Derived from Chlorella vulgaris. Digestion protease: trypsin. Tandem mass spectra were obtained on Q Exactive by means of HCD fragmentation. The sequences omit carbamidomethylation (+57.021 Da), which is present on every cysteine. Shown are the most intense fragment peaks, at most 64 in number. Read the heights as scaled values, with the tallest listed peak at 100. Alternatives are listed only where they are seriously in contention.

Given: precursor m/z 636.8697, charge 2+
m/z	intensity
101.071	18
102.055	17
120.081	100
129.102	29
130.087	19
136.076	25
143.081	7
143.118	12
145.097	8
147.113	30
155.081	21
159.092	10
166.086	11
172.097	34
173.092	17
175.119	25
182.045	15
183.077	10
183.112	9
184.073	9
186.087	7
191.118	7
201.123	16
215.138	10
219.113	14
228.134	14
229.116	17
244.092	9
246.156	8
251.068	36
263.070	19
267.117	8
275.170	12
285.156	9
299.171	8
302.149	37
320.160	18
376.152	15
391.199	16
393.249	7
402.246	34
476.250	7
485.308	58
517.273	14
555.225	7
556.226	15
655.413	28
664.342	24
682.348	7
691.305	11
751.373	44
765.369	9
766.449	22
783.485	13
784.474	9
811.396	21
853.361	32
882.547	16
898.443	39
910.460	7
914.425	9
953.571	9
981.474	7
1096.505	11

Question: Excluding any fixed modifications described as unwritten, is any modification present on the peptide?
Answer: The answer is no.

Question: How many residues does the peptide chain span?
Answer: It contains 13 residues.

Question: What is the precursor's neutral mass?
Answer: 1271.725 Da. Working: subtract the proton mass 1.00728 from the m/z, then multiply by 2.

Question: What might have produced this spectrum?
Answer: ATFAVQGLPLGAK [almost certain]

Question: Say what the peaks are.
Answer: 101.071 Q immonium, 120.081 F immonium, 129.102 y1-H2O, 130.087 y1-NH3, 145.097 a2, 147.113 y1, 155.081 b2-H2O, 173.092 b2, 201.123 y2-NH3, 275.170 y3, 285.156 int. VQG, 299.171 int. AVQ, 302.149 b3-H2O, 320.160 b3, 391.199 b4, 485.308 y5, 655.413 y7, 766.449 y8-NH3, 783.485 y8, 882.547 y9, 953.571 y10

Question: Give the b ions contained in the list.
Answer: b2, b3 and b4.